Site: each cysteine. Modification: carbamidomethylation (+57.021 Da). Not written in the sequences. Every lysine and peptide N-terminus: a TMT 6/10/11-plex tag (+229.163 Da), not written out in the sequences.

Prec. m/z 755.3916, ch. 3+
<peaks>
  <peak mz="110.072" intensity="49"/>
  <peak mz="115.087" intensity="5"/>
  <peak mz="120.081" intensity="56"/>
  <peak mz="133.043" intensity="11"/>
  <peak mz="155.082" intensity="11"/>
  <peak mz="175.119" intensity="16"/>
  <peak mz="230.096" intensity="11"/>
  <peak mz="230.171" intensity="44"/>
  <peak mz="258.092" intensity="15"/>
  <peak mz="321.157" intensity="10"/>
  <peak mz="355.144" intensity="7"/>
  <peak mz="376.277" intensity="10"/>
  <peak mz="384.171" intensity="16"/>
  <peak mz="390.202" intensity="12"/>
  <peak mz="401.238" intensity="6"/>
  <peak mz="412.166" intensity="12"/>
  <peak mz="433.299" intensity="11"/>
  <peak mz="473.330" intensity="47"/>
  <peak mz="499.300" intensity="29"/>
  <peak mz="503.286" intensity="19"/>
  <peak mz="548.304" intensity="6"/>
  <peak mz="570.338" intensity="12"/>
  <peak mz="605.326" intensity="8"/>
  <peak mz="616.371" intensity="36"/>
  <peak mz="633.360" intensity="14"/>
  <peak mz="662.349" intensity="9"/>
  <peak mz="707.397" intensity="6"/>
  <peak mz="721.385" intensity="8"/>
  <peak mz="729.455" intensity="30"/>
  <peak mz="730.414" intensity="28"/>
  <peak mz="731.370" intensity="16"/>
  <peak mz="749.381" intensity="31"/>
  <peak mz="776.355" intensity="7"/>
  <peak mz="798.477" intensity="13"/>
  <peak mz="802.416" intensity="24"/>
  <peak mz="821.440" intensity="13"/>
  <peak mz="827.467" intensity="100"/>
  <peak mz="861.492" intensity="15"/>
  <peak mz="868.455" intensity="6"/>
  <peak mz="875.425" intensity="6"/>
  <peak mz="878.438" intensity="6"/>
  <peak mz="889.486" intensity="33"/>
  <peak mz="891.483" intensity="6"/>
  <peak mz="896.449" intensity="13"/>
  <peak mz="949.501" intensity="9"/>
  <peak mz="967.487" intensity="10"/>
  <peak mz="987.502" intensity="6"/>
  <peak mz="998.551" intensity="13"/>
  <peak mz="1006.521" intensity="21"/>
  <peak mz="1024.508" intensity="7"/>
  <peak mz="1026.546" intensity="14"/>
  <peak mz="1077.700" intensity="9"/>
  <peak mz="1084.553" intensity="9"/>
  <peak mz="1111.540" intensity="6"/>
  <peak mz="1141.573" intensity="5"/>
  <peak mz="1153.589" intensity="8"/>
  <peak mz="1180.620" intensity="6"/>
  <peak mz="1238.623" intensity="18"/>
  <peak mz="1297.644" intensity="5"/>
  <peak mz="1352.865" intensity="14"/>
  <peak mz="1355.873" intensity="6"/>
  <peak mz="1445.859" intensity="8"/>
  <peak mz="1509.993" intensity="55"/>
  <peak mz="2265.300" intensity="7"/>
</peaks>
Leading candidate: CLLLCHPGPCPPCPK (0.99)
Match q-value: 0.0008 | Source protein: NF-X1-type zinc finger protein NFXL1 (NFXL1, Q6ZNB6) | Residues: 269-283 | Neutral mass: 2263.153 Da | Residues the ladder does not order: none
Labelled peaks: {"110.072": "immonium H", "133.043": "immonium C(cam)", "155.082": "int. PG", "230.096": "int. PC-CO", "230.171": "tag ion", "258.092": "int. PC", "355.144": "int. PCP", "376.277": "y1", "390.202": "b1", "412.166": "int. PGPC", "473.330": "y2", "503.286": "b2", "616.371": "b3", "633.360": "y3", "729.455": "b4", "730.414": "y4", "827.467": "y5", "861.492": "a5", "889.486": "b5", "987.502": "y6", "998.551": "a6", "1026.546": "b6", "1084.553": "y7", "1141.573": "y8", "1180.620": "b8", "1238.623": "y9"}

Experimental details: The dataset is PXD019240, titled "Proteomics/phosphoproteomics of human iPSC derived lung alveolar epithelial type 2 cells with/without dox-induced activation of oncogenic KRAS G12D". Sample organism: Homo sapiens. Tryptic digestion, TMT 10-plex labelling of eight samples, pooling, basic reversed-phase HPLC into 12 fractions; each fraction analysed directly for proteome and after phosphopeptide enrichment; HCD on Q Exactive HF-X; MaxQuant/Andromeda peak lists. Sample details: strain: iPSC line with NKX2-1 GFP and SFTPC tdTomato reporters; material: iPSC-derived alveolar epithelial type 2 cells; genotype: doxycycline-inducible KRAS G12D in AAVS1; extract: whole proteome; tmt mix: doxycycline vs vehicle. The sample was digested using trypsin. Which instrument? Q Exactive HF-X. Fragments with a clear isotope pattern were recalculated as singly charged ions.